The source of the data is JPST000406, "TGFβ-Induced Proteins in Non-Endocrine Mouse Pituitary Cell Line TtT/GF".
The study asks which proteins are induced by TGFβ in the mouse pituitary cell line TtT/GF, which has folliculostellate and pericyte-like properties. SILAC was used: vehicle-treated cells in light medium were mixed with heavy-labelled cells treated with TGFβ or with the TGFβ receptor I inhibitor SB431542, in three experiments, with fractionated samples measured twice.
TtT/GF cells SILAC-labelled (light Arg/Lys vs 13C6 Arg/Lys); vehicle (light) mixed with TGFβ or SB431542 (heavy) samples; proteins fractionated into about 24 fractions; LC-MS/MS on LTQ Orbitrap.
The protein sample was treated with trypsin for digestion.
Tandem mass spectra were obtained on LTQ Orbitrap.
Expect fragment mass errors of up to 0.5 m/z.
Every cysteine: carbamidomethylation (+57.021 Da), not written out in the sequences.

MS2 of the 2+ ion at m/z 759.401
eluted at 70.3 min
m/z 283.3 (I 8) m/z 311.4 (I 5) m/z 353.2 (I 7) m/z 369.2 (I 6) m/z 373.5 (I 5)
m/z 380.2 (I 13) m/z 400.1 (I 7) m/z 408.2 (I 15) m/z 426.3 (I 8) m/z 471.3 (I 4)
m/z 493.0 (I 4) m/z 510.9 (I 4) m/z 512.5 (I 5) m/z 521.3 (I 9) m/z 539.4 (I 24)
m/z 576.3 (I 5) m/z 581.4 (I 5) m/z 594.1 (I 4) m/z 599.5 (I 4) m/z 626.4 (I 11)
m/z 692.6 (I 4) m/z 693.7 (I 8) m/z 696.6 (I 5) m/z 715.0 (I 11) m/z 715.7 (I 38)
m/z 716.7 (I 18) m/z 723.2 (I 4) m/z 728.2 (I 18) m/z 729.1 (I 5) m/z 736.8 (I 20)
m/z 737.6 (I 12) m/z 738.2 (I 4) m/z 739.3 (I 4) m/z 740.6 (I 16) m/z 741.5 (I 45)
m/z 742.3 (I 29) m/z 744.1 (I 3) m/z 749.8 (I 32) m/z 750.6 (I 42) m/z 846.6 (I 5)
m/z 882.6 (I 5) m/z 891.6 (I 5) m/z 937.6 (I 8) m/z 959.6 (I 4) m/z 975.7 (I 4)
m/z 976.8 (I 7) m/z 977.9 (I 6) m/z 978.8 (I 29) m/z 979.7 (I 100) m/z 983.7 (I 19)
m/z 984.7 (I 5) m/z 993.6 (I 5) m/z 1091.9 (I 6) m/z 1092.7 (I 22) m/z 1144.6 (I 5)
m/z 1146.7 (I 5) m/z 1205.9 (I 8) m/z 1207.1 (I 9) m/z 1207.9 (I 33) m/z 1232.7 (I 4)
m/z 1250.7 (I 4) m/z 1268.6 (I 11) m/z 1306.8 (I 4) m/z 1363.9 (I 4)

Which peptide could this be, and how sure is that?
GPGVDLPSVDLSMPK(+6.02)
Probability: 0.99
Other candidates: -

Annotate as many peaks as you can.
283.3,a4
311.4,b4
408.2,b5-H2O
426.3,b5
521.3,b6-H2O
539.4,b6
581.4,y5
696.6,y6
750.6,precursor-H2O²⁺
882.6,y8
937.6,b10
979.7,y9
1092.7,y10
1207.9,y11
1250.7,b13-H2O
1268.6,b13
1306.8,y12
1363.9,y13

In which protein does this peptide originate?
AHNAK nucleoprotein (Ahnak, E9Q616), residues 5062 to 5076.

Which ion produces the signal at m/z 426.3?
The peak at m/z 426.3 is b5: the first 5 residues (GPGVD), charge 1+.

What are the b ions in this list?
b4, b5, b6, b10 and b13.